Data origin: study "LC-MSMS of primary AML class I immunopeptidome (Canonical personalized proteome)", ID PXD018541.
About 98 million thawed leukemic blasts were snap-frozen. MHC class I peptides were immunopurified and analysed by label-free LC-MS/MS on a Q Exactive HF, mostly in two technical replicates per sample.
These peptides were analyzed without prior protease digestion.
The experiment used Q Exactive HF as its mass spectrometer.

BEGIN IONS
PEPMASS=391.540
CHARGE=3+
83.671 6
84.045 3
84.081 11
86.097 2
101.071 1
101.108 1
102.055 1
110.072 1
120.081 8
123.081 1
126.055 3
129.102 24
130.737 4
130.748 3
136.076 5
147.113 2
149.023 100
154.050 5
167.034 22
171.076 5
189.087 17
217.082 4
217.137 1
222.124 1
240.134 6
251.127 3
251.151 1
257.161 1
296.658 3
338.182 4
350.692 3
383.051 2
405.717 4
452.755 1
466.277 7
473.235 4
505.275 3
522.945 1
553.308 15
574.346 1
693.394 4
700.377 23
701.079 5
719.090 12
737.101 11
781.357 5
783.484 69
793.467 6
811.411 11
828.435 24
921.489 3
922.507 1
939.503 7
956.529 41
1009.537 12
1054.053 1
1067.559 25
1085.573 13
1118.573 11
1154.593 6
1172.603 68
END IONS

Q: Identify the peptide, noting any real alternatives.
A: SEKQFSKRY, confident

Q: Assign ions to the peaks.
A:
84.045  immonium E-H2O
84.081  immonium K-NH3
101.071  immonium Q
101.108  immonium K
102.055  immonium E
120.081  immonium F
136.076  immonium Y
189.087  a2
217.082  b2
338.182  y2
350.692  y5 2+
405.717  y6-H2O 2+
466.277  y3
473.235  b4
553.308  y4
700.377  y5
811.411  y6-NH3
828.435  y6
939.503  y7-NH3
956.529  y7
1067.559  y8-H2O
1085.573  y8
1172.603  precursor

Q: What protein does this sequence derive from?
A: Ribosomal protein eL22-like (RPL22L1, Q6P5R6), residues 68 to 76.

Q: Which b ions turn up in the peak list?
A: b2 and b4.

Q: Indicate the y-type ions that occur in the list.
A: y2, y3, y4, y5, y6, y7 and y8.

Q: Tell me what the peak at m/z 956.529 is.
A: The peak at m/z 956.529 is assigned to y7, which represents the last 7 residues (KQFSKRY), charge 1+.